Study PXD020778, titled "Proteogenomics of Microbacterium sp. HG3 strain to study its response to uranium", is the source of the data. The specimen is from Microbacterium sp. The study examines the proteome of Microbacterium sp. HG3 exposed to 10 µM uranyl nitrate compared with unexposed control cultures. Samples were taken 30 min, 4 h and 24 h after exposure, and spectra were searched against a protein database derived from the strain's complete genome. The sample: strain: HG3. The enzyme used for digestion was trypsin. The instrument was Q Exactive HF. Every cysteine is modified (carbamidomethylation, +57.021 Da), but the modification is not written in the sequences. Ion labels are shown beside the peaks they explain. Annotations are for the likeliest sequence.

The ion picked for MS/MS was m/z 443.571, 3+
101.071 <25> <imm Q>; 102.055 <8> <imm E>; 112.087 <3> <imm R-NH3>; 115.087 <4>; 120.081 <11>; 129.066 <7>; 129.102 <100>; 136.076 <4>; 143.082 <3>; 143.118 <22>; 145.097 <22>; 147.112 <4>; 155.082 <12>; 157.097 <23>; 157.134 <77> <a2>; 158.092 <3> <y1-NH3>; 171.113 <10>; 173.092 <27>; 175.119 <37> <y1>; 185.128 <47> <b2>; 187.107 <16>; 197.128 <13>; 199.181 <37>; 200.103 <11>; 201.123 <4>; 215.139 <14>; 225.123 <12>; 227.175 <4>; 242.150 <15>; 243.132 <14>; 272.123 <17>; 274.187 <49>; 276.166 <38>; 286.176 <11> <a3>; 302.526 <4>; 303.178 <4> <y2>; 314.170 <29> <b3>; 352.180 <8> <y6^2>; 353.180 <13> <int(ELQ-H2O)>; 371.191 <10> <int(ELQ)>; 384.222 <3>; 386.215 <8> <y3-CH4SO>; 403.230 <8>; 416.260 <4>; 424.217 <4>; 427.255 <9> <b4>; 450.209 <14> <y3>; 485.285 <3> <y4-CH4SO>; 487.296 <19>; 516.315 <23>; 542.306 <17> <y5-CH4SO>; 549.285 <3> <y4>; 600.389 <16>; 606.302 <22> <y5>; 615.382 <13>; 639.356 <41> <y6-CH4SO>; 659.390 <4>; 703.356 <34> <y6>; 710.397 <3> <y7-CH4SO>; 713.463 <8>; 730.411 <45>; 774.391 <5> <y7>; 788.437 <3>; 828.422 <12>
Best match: ALELQAPGVM(ox)QR
Confidence in the match: 0.99
Modifications: oxidation on M10
Molecular formula: C56H97N17O18S
Backbone bonds with an ion: 10 of 11
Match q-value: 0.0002